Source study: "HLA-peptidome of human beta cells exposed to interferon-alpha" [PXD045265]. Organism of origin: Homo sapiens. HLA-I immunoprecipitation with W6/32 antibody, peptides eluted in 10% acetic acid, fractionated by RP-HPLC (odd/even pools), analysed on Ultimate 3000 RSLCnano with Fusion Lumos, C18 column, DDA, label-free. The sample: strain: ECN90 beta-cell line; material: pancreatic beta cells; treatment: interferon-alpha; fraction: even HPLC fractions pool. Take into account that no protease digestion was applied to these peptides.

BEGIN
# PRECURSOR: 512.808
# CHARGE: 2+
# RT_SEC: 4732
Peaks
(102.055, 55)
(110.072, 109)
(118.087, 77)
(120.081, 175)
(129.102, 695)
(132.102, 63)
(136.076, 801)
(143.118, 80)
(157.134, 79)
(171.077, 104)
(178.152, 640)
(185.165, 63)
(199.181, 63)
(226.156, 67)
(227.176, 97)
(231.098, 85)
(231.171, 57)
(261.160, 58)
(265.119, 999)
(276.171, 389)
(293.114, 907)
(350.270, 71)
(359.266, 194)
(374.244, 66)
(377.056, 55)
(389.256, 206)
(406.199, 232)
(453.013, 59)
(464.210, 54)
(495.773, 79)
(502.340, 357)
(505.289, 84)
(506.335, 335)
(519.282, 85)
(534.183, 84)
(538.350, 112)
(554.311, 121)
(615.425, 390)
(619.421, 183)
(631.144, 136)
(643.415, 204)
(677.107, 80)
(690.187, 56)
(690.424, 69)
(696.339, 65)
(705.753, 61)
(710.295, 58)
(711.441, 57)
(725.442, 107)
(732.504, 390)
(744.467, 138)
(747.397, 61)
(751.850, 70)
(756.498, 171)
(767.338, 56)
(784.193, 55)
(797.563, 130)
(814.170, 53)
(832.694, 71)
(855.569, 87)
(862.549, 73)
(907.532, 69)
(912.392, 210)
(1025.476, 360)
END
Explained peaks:
ion	m/z
y1 +V	118.09
y2 +I	231.17
y3 +K	359.27
y4 +F	506.34
y5 +I	619.42
y6 +I	732.50
b2 +YE	293.11
b3 +I	406.20
b4 +I	519.28
b7 +FKI	907.53
a2	265.12
IIF internal	374.24
IFK internal	389.26
IIFK internal	502.34
imm E	102.06
imm F	120.08
imm Y	136.08
Best candidate: YEIIFKIV
Probability correct: 99%
Mods: none
Molecular formula: C52H81N9O12
Calculated mass: 1023.6005 Da